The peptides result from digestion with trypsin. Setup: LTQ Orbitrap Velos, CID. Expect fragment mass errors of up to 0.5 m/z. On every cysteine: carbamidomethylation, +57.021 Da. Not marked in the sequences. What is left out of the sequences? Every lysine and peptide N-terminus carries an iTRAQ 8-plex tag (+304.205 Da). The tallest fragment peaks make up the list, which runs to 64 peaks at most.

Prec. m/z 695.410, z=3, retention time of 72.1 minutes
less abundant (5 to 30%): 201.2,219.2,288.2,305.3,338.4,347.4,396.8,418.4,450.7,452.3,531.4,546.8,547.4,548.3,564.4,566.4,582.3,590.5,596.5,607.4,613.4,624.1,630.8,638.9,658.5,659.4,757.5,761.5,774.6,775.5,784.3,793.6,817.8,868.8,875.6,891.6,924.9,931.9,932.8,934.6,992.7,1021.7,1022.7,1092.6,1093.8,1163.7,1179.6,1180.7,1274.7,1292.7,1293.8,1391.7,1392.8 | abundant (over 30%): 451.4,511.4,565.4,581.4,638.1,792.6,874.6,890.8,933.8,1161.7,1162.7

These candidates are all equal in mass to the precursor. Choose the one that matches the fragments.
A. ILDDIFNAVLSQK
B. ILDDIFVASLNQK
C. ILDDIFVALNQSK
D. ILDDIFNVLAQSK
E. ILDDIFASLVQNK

ILDDIFASLVQNK, candidate E.

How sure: 0.99
Annotated peaks: {"y3++": 347.4, "y4++": 396.8, "b1": 418.4, "y1": 451.4, "y1 13C": 452.3, "b6++": 511.4, "b2": 531.4, "b7++": 546.8, "y2": 565.4, "y2 13C": 566.4, "b8-H2O++": 581.4, "b8++": 590.5, "b9-H2O++": 638.1, "b4": 761.5, "y4-H2O": 774.6, "y4-NH3": 775.5, "y4": 792.6, "y4 13C": 793.6, "b12++": 817.8, "b5": 874.6, "b5 13C": 875.6, "y6": 992.7, "b6": 1021.7, "b6 13C": 1022.7, "b7": 1092.6, "b8-H2O": 1161.7, "b8-H2O 13C": 1162.7, "b8": 1179.6, "b8 13C": 1180.7, "b9-H2O": 1274.7, "b9": 1292.7, "b9 13C": 1293.8, "b10": 1391.7, "b10 13C": 1392.8}